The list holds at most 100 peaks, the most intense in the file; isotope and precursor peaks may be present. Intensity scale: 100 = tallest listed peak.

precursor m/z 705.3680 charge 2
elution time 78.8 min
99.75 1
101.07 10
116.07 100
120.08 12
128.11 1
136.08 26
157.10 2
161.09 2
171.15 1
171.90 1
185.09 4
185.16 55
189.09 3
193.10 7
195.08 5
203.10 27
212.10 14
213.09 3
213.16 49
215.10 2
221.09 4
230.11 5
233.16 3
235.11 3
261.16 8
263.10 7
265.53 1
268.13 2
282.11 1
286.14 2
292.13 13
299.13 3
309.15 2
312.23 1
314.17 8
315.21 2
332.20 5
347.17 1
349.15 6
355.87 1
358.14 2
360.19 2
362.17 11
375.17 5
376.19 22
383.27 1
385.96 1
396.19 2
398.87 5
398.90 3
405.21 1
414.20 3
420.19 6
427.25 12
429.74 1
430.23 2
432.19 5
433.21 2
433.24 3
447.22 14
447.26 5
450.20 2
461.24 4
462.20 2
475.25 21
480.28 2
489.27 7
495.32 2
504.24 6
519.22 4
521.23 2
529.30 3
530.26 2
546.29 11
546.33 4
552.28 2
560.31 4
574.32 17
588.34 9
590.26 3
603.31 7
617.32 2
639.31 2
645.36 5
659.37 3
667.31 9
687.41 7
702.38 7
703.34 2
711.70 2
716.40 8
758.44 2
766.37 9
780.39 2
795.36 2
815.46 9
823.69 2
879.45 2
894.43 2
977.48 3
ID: IVVDFLAGYQTSP (prob. 99%)
PTMs: none
Formula: C66H100N14O20
Explained intensity: 72%
Bonds covered: 9 of 12
Peak assignments: 116.07 is y1 | 185.16 is a2 | 213.16 is b2 | 203.10 is y2 | 136.08 is imm Y | 376.19 is internal DFL | 475.25 is internal VDFL | 574.32 is b5 | 212.10 is internal QT-H2O | 447.22 is internal DFLA | 292.13 is internal YQ | 120.08 is imm F | 427.25 is b4 | 362.17 is internal VDF | 101.07 is imm Q | 815.46 is b8 | 314.17 is internal VVD | 261.16 is internal FL | 193.10 is internal GY-CO | 687.41 is b6 | 263.10 is internal DF | 420.19 is internal AGYQ | 349.15 is internal GYQ | 230.11 is internal QT | 332.20 is internal FLA | 185.09 is y2-H2O | 221.09 is internal GY | 546.33 is a5 | 461.24 is internal VVDF | 235.11 is internal DF-CO | 189.09 is internal TS | 414.20 is y4-H2O | 233.16 is internal FL-CO | 758.44 is b7 | 450.20 is internal GYQT | 161.09 is internal TS-CO | 215.10 is internal VD | 286.14 is y3-H2O | 405.21 is internal LAGY | 312.23 is b3

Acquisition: Source species: Schistosoma mansoni. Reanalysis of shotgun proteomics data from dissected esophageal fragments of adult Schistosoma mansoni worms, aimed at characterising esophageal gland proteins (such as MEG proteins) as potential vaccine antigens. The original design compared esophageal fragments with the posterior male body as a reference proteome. Sample conditions: material: esophageal fragment of adult worm; time: adult, 45 days after mouse infection. The proteins underwent trypsin digestion. Spectra from Q Exactive HF.